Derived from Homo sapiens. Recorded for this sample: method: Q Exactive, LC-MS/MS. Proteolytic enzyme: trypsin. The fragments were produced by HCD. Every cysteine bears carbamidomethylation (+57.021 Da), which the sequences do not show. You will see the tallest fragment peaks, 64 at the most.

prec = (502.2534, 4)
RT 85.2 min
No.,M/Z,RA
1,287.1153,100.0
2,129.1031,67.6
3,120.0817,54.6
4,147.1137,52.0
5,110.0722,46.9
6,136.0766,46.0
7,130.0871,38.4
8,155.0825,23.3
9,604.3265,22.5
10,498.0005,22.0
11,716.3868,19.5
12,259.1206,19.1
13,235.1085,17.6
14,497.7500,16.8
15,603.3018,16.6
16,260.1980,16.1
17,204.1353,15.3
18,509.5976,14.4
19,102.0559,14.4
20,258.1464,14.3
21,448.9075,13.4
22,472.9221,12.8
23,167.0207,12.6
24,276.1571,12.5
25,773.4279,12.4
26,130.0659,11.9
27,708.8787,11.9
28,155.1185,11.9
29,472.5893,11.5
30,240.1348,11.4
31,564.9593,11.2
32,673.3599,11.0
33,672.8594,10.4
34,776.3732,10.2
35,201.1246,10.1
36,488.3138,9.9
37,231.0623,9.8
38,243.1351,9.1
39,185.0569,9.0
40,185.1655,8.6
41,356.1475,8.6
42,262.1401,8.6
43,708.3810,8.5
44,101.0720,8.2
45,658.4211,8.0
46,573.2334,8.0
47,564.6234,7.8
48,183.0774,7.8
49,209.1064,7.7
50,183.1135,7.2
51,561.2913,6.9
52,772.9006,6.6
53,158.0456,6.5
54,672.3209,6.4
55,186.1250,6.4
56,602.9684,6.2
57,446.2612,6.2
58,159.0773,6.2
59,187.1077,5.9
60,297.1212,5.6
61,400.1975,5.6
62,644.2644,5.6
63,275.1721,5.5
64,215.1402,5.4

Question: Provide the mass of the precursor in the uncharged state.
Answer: Evaluating 4 × (m/z − 1.00728) gives 2004.984 Da.

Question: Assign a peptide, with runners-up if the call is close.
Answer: QADFEAHNILRESGYAGK
Match confidence: 99%

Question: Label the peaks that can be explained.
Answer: a1 (101.0720); imm(E) (102.0559); imm(H) (110.0722); imm(F) (120.0817); y1-H2O (129.1031); y1-NH3 (130.0871); imm(Y) (136.0766); y1 (147.1137); b2-NH3 (183.0774); y2-H2O (186.1250); y2-NH3 (187.1077); y2 (204.1353); int AH (209.1064); int YA (235.1085); y3-NH3 (258.1464); y3 (275.1721); b3-H2O (297.1212); y12+++ (448.9075); y13+++ (472.5893); y13+++ 13C (472.9221); prec-H2O++++ (497.7500); prec-NH3++++ (498.0005); y15+++ (564.6234); y15+++ 13C (564.9593); b5-H2O (573.2334); y16+++ (602.9684); y11++ (604.3265); b6-H2O (644.2644); y12++ (672.8594); y12++ 13C (673.3599); y13++ (708.3810); y13++ 13C (708.8787); y14++ (772.9006); b14-NH3++ (776.3732)

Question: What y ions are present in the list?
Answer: y1, y2, y3, y11, y12, y13, y14, y15 and y16.

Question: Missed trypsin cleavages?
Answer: 1 left uncut: after R11.

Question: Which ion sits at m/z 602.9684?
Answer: You are looking at y16+++ at m/z 602.9684, which corresponds to the last 16 residues (DFEAHNILRESGYAGK), charge 3+.